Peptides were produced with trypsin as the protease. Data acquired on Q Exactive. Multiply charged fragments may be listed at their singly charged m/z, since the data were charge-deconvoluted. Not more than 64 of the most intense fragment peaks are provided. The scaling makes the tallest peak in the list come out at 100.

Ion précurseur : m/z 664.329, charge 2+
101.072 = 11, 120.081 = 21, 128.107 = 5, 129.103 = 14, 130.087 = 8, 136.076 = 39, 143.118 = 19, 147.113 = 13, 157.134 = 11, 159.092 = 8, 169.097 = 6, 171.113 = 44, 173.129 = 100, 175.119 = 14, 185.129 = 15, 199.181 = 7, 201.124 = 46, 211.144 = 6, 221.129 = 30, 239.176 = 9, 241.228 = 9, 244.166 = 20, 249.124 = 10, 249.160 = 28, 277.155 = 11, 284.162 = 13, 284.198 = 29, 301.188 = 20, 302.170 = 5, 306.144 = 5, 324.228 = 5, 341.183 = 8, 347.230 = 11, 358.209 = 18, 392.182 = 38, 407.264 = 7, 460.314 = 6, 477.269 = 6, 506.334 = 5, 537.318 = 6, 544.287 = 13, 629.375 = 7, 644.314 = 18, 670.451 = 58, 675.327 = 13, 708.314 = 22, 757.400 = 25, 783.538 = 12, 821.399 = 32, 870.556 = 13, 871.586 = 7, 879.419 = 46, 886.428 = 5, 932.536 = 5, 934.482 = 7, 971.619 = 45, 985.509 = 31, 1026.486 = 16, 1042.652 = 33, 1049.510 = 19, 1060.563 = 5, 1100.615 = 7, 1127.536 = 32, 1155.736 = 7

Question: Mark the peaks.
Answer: 120.081 imm F, 129.103 y_1-H2O, 130.087 y_1-NH3, 147.113 y_1, 159.092 imm W, 173.129 a_2, 201.124 b_2, 244.166 y_2, 284.162 b_3-H2O, 302.170 b_3, 306.144 internal TFG, 341.183 y_3-NH3, 358.209 y_3, 544.287 y_4, 675.327 y_5, 879.419 y_7, 1026.486 y_8, 1127.536 y_9

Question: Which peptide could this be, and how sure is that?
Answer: TVTFGFMWNPK, 0.99

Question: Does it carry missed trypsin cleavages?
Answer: Missed cleavages: none.